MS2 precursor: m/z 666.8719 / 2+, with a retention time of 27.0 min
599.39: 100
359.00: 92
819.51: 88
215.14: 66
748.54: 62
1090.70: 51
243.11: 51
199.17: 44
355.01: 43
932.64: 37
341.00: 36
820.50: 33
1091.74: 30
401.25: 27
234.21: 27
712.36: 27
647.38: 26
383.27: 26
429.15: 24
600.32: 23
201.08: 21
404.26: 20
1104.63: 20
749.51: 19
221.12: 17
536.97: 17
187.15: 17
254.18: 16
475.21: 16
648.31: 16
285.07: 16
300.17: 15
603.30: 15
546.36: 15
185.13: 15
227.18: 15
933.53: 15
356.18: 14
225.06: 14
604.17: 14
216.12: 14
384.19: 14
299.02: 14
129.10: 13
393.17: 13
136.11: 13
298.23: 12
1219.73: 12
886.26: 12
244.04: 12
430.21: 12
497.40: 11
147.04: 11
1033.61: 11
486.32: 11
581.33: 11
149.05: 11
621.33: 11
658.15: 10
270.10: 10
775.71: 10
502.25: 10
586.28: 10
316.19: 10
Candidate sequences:
* LEGTLATTAAGISK - firm, 99%
Mods: none | Chemical formula: C57H101N15O21 | Calculated mass: 1331.7296 Da | Error: -0.3 ppm | Share of listed intensity explained: 46% | Backbone bonds with an ion: 12 of 13 | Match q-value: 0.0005 | From protein: Dihydropteroate synthase (Ccel_1330, B8I186) | Location: 236-249 | Taxon: Ruminiclostridium cellulolyticum
Ions assigned: 129.10 is y1-H2O, 147.04 is y1, 215.14 is a2, 234.21 is y2, 243.11 is b2, 300.17 is b3, 383.27 is b4-H2O, 401.25 is b4, 404.26 is y4, 475.21 is y5, 486.32 is a5, 546.36 is y6, 647.38 is y7, 658.15 is precursor-H2O++, 748.54 is y8, 749.51 is y8 M+1, 819.51 is y9, 820.50 is y9 M+1, 932.64 is y10, 933.53 is y10 M+1, 1033.61 is y11, 1090.70 is y12, 1091.74 is y12 M+1, 1219.73 is y13

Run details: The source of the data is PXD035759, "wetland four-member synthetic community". Recorded for this sample: organism: Ruminiclostridium cellulolyticum + Desulfovibrio vulgaris + Methanospirillum hungatei + Methanosaeta concilii; strain: H10 + Hildenborough + JF-1 + GP6; material: cells (quad-culture cell pellet); medium: modified VM medium with 10 g/L cellulose. Enzymatic digestion was performed using trypsin. Which instrument and fragmentation? LTQ Orbitrap Elite and HCD. The fragment scans are low resolution (about ±0.5 m/z).